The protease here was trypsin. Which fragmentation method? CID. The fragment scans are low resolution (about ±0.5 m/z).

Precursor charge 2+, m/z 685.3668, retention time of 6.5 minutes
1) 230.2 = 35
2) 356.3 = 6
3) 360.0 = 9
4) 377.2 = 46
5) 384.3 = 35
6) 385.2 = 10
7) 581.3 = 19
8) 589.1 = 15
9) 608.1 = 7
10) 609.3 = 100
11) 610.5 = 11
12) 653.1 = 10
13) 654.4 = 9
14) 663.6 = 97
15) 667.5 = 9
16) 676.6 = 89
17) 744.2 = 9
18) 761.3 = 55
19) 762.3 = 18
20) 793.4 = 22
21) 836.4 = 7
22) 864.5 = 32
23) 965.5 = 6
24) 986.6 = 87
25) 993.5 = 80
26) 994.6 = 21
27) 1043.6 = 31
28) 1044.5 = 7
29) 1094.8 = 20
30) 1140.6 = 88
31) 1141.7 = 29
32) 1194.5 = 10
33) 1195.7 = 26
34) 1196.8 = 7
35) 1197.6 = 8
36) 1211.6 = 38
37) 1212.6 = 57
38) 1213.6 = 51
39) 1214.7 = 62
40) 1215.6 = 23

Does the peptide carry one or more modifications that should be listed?
Affirmative: a TMT 6/10/11-plex tag on the N-terminus.

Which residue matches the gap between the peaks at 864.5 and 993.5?
Peak-to-peak difference 129.0; matches glutamate (E), residue mass 129.0.

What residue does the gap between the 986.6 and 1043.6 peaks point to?
It works out to 57.0, which fits glycine (G) (residue mass 57.0).

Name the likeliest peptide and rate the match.
  [+229.1629]-PGPQPSAETTR | near certain

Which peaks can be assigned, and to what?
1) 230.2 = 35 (?)
2) 356.3 = 6 (a2)
3) 360.0 = 9 (?)
4) 377.2 = 46 (y3)
5) 384.3 = 35 (b2)
6) 385.2 = 10 (b2 13C)
7) 581.3 = 19 (a4)
8) 589.1 = 15 (?)
9) 608.1 = 7 (?)
10) 609.3 = 100 (b4)
11) 610.5 = 11 (?)
12) 653.1 = 10 (?)
13) 654.4 = 9 (?)
14) 663.6 = 97 (?)
15) 667.5 = 9 (?)
16) 676.6 = 89 (parent-H2O 2+)
17) 744.2 = 9 (?)
18) 761.3 = 55 (y7)
19) 762.3 = 18 (y7 13C)
20) 793.4 = 22 (b6)
21) 836.4 = 7 (a7)
22) 864.5 = 32 (b7)
23) 965.5 = 6 (a8)
24) 986.6 = 87 (y9)
25) 993.5 = 80 (b8)
26) 994.6 = 21 (b8 13C)
27) 1043.6 = 31 (y10)
28) 1044.5 = 7 (y10 13C)
29) 1094.8 = 20 (b9)
30) 1140.6 = 88 (?)
31) 1141.7 = 29 (?)
32) 1194.5 = 10 (?)
33) 1195.7 = 26 (b10)
34) 1196.8 = 7 (b10 13C)
35) 1197.6 = 8 (?)
36) 1211.6 = 38 (?)
37) 1212.6 = 57 (?)
38) 1213.6 = 51 (?)
39) 1214.7 = 62 (?)
40) 1215.6 = 23 (?)